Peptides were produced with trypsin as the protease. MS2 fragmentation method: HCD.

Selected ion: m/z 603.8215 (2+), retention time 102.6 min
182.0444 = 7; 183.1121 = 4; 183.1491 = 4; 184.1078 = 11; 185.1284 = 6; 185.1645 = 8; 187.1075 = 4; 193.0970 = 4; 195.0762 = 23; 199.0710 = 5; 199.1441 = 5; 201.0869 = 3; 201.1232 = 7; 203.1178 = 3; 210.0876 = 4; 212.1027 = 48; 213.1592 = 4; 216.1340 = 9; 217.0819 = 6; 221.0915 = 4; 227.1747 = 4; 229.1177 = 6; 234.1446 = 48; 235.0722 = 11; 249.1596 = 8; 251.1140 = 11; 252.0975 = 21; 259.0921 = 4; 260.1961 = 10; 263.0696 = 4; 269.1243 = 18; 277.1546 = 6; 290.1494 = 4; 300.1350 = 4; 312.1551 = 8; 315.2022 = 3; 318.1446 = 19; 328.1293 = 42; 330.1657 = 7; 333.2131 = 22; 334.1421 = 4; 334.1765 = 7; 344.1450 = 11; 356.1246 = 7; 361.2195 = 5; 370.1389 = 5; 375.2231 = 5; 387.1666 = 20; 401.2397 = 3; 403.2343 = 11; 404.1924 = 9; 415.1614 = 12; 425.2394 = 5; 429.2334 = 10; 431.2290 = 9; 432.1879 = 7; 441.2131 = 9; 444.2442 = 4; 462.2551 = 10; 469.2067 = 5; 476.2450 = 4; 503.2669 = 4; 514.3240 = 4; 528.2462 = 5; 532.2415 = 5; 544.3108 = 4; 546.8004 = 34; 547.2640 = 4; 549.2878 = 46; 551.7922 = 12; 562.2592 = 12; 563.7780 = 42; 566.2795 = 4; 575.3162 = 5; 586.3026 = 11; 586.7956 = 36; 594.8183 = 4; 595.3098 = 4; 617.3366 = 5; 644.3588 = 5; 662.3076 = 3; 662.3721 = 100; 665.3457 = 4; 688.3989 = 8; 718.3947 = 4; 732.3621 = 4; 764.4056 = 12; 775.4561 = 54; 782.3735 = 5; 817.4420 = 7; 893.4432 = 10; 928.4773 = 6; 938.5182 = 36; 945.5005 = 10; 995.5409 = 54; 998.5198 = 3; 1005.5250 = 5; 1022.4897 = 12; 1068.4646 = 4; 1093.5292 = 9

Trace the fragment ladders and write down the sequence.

The neutral mass calculated from the precursor m/z 603.8215 and charge 2+ is 1205.628 Da.

y ladder (C-terminus first), start = water + proton (19.018):
y2 234.1446: +215.1268 = perhaps K + S (order unknown)
y3 333.2131: +99.0685 = V
y4 462.2551: +129.0420 = E
y5 549.2878: +87.0327 = S
y6 662.3721: +113.0843 = L/I
y7 775.4561: +113.0840 = L/I
y8 938.5182: +163.0621 = Y
y9 995.5409: +57.0227 = G
Last y ion to MH+: 211.09 = perhaps N + P (order unknown)

b ions read from the N-terminal end; the starting point is a proton (1.007):
b2 212.1027: +211.0954 = perhaps N + P (order unknown)
b3 269.1243: +57.0216 = G
b4 432.1879: +163.0636 = Y

From these steps alone: {211.0954}GYLLSEV{215.1268}. Any L could be I.

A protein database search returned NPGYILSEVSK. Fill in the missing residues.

Gap 211.0954 -> NP (211.096)
Gap 215.1268 -> SK (215.127)
Total: 1205.629 Da calculated, 1205.628 Da from the precursor.

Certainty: near certain, 99%
Assigned peaks: 234.14 y2; 333.21 y3; 462.26 y4; 549.29 y5; 662.37 y6; 775.46 y7; 938.52 y8; 995.54 y9; 546.80 y10++; 212.10 b2; 269.12 b3; 432.19 b4; 216.13 y2-H2O; 315.20 y3-H2O; 444.24 y4-H2O; 644.36 y6-H2O; 195.08 b2-NH3; 251.11 b3-H2O; 252.10 b3-NH3; 415.16 b4-NH3; 528.25 b5-NH3; 184.11 a2; 404.19 a4; 594.82 prec-H2O++; 595.31 prec-NH3++; 183.11 internal-LS-H2O; 187.11 internal-VS; 193.10 internal-GY-CO; 199.07 internal-SE-H2O; 201.12 internal-LS; 217.08 internal-SE; 221.09 internal-GY; 227.17 internal-IL; 229.12 internal-EV; 249.16 internal-YI-CO; 277.15 internal-YI; 312.16 internal-LSE-H2O; 318.14 internal-PGY; 330.17 internal-LSE; 334.18 internal-GYI; 429.23 internal-LSEV; 431.23 internal-PGYI; 544.31 internal-PGYIL